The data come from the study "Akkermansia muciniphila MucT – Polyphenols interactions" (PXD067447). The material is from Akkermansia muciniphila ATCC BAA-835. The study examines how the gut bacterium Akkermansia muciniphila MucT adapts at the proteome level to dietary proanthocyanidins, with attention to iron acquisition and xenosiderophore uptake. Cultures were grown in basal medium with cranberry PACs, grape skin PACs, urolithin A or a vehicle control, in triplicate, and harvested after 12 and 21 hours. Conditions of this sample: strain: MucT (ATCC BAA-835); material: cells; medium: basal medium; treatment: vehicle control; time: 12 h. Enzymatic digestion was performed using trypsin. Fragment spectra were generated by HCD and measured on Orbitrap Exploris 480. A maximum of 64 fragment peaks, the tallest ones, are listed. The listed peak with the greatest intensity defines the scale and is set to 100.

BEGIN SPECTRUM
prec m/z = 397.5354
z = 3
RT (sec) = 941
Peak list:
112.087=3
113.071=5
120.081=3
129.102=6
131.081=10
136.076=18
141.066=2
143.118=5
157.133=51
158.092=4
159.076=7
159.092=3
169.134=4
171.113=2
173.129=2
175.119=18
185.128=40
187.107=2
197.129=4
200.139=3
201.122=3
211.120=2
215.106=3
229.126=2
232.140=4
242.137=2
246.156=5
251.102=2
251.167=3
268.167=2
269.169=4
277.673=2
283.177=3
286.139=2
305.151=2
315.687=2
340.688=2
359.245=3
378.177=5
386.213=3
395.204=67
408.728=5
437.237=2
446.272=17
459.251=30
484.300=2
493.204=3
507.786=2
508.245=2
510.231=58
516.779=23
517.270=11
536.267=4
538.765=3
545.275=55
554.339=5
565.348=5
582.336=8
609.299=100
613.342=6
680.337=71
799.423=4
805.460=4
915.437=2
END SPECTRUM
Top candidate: TGDTWERVAR (prob. 99%)
Mods: none
Elemental formula: C50H79N17O17
Theoretical neutral mass: 1189.5840 Da
Precursor error: +0.3 ppm
Source protein: Peptidoglycan-binding LysM (Amuc_0657, B2UPV9)
Precursor neutral mass: 1189.584 Da
Stretches of unproven order: R7-V8
Fragment matches: y_1 = 175.119, y_2 = 246.156, y_4++ = 251.167, y_5++ = 315.687, y_6++ = 408.728, y_7++ = 459.251, y_9++ = 545.275, b_2 = 159.076, y_1-NH3 = 158.092, y_4-NH3 = 484.300, y_5-NH3 = 613.342, y_6-NH3 = 799.423, y_9-H2O++ = 536.267, b_2-H2O = 141.066, a_2 = 131.081, imm(R-NH3) = 112.087, imm(W) = 159.092
Another precursor seems to contribute: GTARPVYSLAR/3 at m/z 397.56, with b_4 = 386.213, y_4 = 446.272, b_6 = 582.336, y_7 = 805.460